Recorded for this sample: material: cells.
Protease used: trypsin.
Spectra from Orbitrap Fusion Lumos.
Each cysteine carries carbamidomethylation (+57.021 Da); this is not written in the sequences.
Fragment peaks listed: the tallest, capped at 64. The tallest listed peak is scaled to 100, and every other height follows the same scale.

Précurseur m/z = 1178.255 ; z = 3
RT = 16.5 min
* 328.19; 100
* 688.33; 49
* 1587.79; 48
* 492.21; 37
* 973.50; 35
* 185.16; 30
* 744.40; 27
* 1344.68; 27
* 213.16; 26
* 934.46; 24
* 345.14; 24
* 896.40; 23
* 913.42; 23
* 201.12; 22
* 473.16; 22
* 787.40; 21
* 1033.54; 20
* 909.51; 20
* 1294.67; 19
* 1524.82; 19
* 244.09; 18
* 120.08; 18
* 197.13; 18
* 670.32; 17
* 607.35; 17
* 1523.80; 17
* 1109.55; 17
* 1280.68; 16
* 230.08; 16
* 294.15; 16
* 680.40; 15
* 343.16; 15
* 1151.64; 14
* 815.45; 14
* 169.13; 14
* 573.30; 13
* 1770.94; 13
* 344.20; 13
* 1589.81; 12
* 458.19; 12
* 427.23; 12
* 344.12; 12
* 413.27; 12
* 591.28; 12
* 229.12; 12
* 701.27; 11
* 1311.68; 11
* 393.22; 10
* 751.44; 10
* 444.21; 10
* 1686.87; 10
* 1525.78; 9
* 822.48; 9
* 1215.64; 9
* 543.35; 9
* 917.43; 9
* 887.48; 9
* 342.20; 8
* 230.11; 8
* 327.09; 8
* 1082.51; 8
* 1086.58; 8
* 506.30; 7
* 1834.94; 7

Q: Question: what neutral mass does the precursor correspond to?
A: The value is 3531.743 Da, the product of (m/z − 1.00728) and 3.

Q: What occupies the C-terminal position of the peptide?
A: The residue is lysine (K).

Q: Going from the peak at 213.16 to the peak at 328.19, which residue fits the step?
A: Delta = 115.03; match: aspartate (D) (residue mass 115.03).

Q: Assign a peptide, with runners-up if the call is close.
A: VLDINDNEPVFTQDVFVGSVEELSAAHTLVM[+15.9949]K
ID confidence: 99%

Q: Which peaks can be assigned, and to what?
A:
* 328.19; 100 b(3)
* 688.33; 49 internal PVFTQD
* 1587.79; 48 y(15)
* 492.21; 37 internal FTQD
* 973.50; 35 y(9)
* 185.16; 30 a(2)
* 744.40; 27 y(6)
* 1344.68; 27 y(12)
* 213.16; 26 b(2)
* 934.46; 24 n/a
* 345.14; 24 internal TQD
* 896.40; 23 b(8)-NH3
* 913.42; 23 b(8)
* 201.12; 22 internal LS
* 473.16; 22 internal NDNE
* 787.40; 21 n/a
* 1033.54; 20 n/a
* 909.51; 20 y(9)-CH4SO
* 1294.67; 19 n/a
* 1524.82; 19 n/a
* 244.09; 18 internal NE
* 120.08; 18 immonium F
* 197.13; 18 internal PV
* 670.32; 17 n/a
* 607.35; 17 y(5)
* 1523.80; 17 y(15)-CH4SO
* 1109.55; 17 b(10)
* 1280.68; 16 y(12)-CH4SO
* 230.08; 16 internal ND
* 294.15; 16 y(2)
* 680.40; 15 n/a
* 343.16; 15 internal DIN
* 1151.64; 14 y(11)-CH4SO
* 815.45; 14 y(7)
* 169.13; 14 internal PV-CO
* 573.30; 13 n/a
* 1770.94; 13 n/a
* 344.20; 13 internal PVF
* 1589.81; 12 n/a
* 458.19; 12 internal DIND
* 427.23; 12 n/a
* 344.12; 12 internal NDN
* 413.27; 12 n/a
* 591.28; 12 n/a
* 229.12; 12 internal LD
* 701.27; 11 n/a
* 1311.68; 11 n/a
* 393.22; 10 y(3)
* 751.44; 10 y(7)-CH4SO
* 444.21; 10 internal TQDV
* 1686.87; 10 y(16)
* 1525.78; 9 n/a
* 822.48; 9 y(8)-CH4SO
* 1215.64; 9 y(11)
* 543.35; 9 y(5)-CH4SO
* 917.43; 9 n/a
* 887.48; 9 n/a
* 342.20; 8 internal LDI
* 230.11; 8 internal TQ
* 327.09; 8 n/a
* 1082.51; 8 n/a
* 1086.58; 8 y(10)
* 506.30; 7 y(4)
* 1834.94; 7 n/a

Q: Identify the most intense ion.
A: That's b(3) at m/z 328.19, in other words the first 3 residues (VLD), charge 1+.

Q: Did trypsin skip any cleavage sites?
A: There are none.

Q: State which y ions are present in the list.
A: y2, y3, y4, y5, y6, y7, y9, y10, y11, y12, y15 and y16.

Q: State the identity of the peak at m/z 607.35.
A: It is y(5) at m/z 607.35: the last 5 residues (TLVMK), charge 1+.